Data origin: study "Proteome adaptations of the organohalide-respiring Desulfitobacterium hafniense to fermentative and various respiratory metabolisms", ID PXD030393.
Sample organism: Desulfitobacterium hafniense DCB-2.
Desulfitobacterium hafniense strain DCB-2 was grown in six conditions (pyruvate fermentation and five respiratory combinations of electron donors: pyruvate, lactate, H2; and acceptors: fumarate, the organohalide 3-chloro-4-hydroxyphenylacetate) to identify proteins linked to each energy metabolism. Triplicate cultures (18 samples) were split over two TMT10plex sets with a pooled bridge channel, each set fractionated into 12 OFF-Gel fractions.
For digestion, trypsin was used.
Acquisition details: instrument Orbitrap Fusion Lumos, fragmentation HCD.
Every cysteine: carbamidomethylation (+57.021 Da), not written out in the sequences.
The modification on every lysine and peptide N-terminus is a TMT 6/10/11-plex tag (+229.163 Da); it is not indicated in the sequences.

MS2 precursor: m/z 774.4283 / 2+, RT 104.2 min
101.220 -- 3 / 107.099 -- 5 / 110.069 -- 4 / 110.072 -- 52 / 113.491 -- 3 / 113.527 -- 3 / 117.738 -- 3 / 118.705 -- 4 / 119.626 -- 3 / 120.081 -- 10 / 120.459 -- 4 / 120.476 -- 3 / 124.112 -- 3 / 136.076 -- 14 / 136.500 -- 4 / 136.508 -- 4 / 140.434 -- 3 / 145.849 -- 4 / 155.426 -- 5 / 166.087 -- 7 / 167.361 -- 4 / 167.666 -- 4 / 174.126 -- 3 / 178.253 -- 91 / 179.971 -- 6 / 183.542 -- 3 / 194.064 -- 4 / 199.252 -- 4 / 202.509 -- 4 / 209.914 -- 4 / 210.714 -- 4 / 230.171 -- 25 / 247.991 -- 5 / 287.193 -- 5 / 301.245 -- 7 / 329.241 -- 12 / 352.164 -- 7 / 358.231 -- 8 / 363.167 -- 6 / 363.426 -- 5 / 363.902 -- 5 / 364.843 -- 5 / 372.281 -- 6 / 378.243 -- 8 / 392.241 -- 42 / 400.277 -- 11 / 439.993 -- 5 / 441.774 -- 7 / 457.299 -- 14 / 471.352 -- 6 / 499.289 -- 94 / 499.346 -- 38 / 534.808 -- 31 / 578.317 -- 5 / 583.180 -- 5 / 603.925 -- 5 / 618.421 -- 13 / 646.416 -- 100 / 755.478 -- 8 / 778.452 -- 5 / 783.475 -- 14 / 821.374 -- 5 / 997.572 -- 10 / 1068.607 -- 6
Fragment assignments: y1 +F = 166.087, b1 +G = 287.193, b2 +I = 400.277, b3 +V = 499.346, b4 +F = 646.416, b5 +H = 783.475, b6(2+) +V = 441.774, b7 +D = 997.572, b7(2+) = 499.289, b8 +A = 1068.607, b8(2+) = 534.808, y3-18 = 363.167, a2 = 372.281, a3 = 471.352, a4 = 618.421, a5 = 755.478, internal-HVD = 352.164, imm. H = 110.072, imm. F = 120.081, cleaved tag = 230.171
Possible peptides:
* GIVFHVDAVQSF	almost certain
Mods: only the fixed ones
Molecular formula: C70[13C]4H111N16[15N]O19
Calculated mass: 1546.8347 Da
Intensity explained: 57%
Bond coverage: 9 of 11
Protein match: Cysteine desulfurase IscS (iscS, B8FQR1)
Residues: 170-181
Species: Desulfitobacterium hafniense
Measured neutral mass: 1546.842 Da
Specificity: one end was not made by the enzyme